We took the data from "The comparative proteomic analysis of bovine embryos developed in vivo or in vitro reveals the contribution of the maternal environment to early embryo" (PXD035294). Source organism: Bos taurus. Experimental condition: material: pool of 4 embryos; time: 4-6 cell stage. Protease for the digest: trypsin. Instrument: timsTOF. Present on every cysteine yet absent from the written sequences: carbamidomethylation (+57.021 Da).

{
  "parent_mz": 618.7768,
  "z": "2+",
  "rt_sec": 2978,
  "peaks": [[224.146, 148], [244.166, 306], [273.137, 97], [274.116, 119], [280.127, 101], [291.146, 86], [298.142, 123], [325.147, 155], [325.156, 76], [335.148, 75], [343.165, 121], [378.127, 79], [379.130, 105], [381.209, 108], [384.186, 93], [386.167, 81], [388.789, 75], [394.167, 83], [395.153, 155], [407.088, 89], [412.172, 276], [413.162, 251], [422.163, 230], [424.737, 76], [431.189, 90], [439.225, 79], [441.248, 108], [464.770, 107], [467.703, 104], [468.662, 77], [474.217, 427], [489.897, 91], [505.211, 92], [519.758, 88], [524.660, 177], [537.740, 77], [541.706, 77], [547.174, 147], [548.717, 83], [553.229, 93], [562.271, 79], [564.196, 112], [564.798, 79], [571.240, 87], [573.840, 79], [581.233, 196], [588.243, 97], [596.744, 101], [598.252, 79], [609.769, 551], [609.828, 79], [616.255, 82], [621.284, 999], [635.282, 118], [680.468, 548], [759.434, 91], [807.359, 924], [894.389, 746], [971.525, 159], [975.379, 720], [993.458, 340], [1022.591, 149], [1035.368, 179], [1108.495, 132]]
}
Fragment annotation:
y(2) +PK	244.166
y(4) +N(deam)D	474.217
y(5) +F	621.284
y(6) +W	807.359
y(7) +S	894.389
y(8) +V	993.458
y(9) +D	1108.495
b(3) +QDV	343.165
b(3)-H2O	325.147
b(4)-H2O	412.172
b(4)-NH3	413.162
b(5)-H2O	598.252
b(8)-H2O	975.379
precursor-H2O^2	609.769
internal-SW	274.116
internal-FN(deam)D	378.127
First choice: QDVSWFN(deam)DPK, 0.95
Modified residues: deamidation on N7
Molecular formula: C56H77N13O19
Monoisotopic mass: 1235.5459 Da
Bonds covered: 7 of 9
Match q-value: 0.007
Species: Bos taurus
Precursor neutral mass: 1235.539 Da
Order not fixed by the main ion series: N7-D8, P9-K10